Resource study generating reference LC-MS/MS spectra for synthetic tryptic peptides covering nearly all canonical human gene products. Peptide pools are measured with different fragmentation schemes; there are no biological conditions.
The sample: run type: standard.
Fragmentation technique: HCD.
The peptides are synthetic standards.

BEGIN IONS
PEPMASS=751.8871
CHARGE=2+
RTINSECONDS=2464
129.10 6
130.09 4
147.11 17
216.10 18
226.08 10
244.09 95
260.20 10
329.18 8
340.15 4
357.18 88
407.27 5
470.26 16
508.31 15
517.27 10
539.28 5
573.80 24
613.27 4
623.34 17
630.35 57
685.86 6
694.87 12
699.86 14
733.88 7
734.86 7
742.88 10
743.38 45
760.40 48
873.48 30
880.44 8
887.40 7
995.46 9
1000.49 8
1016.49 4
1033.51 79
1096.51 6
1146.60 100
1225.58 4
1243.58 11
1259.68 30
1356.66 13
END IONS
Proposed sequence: NEILC(+57.02)IHDTFLK (99%)
Formula: C67H107N17O20S
Error: -0.2 ppm
Matched intensity: 93%
Observed mass: 1501.760 Da
Order taken from the database: none
What each peak is: y1-H2O+ (129.10) | y1-NH3+ (130.09) | y1+ (147.11) | a2+ (216.10) | b2-H2O+ (226.08) | b2+ (244.09) | y2+ (260.20) | a3+ (329.18) | b3-NH3+ (340.15) | b3+ (357.18) | y3+ (407.27) | b4+ (470.26) | y4+ (508.31) | y9++ (573.80) | b5-NH3+ (613.27) | y5+ (623.34) | y10++ (630.35) | y11-H2O++ (685.86) | y11++ (694.87) | p-H2O++ (742.88) | b6+ (743.38) | y6+ (760.40) | y7+ (873.48) | b7+ (880.44) | b8+ (995.46) | y8-NH3+ (1016.49) | y8+ (1033.51) | b9+ (1096.51) | y9+ (1146.60) | b10-H2O+ (1225.58) | b10+ (1243.58) | y10+ (1259.68) | b11+ (1356.66)